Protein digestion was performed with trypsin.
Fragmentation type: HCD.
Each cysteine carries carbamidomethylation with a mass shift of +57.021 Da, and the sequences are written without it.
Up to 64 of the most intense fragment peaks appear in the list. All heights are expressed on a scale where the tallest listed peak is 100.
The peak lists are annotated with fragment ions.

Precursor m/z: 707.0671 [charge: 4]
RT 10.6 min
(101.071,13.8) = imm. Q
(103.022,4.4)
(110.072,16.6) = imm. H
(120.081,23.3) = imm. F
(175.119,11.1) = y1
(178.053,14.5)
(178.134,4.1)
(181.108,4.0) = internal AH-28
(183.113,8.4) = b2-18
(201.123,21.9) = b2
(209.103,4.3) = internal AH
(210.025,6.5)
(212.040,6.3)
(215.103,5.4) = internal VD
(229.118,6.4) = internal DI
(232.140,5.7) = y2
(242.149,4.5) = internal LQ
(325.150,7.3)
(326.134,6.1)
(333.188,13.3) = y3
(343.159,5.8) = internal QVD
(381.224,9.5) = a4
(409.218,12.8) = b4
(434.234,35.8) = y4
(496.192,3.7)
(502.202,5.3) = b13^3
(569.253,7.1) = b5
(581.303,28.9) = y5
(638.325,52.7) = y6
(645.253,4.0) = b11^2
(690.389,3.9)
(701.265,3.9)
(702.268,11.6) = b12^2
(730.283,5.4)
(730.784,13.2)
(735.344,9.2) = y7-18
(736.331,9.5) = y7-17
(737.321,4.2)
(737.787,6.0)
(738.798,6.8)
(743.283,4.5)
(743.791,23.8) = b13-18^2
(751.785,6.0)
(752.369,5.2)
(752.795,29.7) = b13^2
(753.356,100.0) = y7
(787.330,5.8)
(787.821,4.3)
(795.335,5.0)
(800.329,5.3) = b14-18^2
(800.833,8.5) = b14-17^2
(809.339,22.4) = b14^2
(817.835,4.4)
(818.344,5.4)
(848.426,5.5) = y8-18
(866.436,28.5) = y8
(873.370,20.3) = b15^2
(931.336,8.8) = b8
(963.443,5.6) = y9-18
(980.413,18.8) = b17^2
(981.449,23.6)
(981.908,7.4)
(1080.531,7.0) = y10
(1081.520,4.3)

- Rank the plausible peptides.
  LSAHCSCDSRDNTLQVDIN(deam)GFTTGR, 0.99

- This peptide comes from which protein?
  Transforming growth factor beta-1 proprotein (TGFB1, P01137), residues 219 to 243.